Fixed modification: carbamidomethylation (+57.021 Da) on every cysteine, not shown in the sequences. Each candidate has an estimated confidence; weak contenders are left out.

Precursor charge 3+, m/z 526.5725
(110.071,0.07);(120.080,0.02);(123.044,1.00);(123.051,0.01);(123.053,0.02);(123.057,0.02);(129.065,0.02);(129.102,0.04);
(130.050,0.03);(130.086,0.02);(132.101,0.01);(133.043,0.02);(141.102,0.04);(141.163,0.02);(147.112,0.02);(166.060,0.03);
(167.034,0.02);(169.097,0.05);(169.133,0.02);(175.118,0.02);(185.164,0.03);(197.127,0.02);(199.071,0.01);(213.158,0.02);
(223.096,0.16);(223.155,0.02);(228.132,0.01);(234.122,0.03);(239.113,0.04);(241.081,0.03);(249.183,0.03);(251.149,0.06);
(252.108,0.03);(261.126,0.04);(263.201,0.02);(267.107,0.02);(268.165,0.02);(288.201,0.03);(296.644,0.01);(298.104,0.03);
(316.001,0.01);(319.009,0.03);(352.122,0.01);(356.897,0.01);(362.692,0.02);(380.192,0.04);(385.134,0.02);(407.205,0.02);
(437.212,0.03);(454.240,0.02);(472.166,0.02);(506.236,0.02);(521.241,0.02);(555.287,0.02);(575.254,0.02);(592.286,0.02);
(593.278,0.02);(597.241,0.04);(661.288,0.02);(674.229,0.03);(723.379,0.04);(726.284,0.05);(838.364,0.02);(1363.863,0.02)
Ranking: {"IHEGCEEPATHNAL": "probable, 90%"}
Modifications: only the fixed ones
Molecular formula: C65H100N20O24S
Calculated monoisotopic mass: 1576.6940 Da
Precursor error: +1.1 ppm
Intensity explained: 15%
Bond coverage: 9 of 13
Source protein: Clathrin heavy chain 1 (CLTC, Q00610)
Position in protein: 866-879
Order not fixed by the main ion series: I1-H2, P8-A9, H11-A13
Labelled peaks:
y1 132.101
y4 454.240
y5 555.287
y7 723.379
b2 251.149
b3 380.192
b4 437.212
b5 597.241
b6 726.284
a2 223.155
immonium H 110.071
immonium C(cam) 133.043

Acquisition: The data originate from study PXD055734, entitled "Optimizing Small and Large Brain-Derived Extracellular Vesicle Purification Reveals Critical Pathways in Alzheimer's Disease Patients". The sample originates from Homo sapiens. Sample details: material: brain-derived extracellular vesicles (prefrontal cortex, post-mortem); clinical group: non-demented control; extract: enriched-small extracellular vesicles; brain dissociation enzyme: collagenase. Digestion was done with trypsin. Setup: Q Exactive, HCD.